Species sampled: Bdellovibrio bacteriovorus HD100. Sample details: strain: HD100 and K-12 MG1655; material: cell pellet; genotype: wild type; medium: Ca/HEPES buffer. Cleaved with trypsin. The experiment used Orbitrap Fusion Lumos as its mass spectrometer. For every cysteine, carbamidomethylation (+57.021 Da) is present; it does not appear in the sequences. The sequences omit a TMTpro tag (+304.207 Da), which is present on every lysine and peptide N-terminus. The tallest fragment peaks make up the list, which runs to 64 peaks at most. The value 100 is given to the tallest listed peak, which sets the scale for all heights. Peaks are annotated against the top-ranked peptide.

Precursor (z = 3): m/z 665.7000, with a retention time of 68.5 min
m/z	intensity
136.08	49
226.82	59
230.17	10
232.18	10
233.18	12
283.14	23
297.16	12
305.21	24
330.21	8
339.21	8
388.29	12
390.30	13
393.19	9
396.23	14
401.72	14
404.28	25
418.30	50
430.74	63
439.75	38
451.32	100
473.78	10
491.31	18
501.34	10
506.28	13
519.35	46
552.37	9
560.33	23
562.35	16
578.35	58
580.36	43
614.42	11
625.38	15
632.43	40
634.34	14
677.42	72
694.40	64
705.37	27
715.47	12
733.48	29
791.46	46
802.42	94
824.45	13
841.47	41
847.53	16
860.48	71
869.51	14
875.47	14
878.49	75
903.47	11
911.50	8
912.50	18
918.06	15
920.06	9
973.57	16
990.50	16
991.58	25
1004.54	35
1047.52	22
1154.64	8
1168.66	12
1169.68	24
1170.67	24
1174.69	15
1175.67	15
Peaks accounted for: y3 +MSR at 393.19 | y4 +L at 506.28 | y5 +Q at 634.34 | y6 +A at 705.37 | y7 +P at 802.42 | y7^2 at 401.72 | y8 +T at 903.47 | y9 +S at 990.50 | y10 +G at 1047.52 | b1 +I at 418.30 | b2 +T at 519.35 | b3 +I at 632.43 | b4 +T at 733.48 | b5 +N at 847.53 | b2-18 at 501.34 | b3-18 at 614.42 | b4-18 at 715.47 | b9-18 at 1175.67 | a1 at 390.30 | int. PAQ at 297.16 | intact tag at 305.21
Sequence: ITITNTGSTPAQLMSR 0.99
Modifications: only the fixed ones; Chemical formula: C78[13C]7H148N22[15N]2O28S; Calculated mass: 1994.0791 Da; Mass error: -0.5 ppm; Bond coverage: 13 of 15; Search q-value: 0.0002; Species: Bdellovibrio bacteriovorus; Neutral mass: 1994.078 Da
Further peaks fit a co-eluting peptide: VSSVNSIYFNEK (3+), giving y1 at 451.32 | b2 at 491.31 | b3 at 578.35 | y2 at 580.36 | b4 at 677.42 | y3 at 694.40 | b5 at 791.46 | y4 at 841.47 | b6 at 878.49 | b7 at 991.58 | y5 at 1004.54 | b8 at 1154.64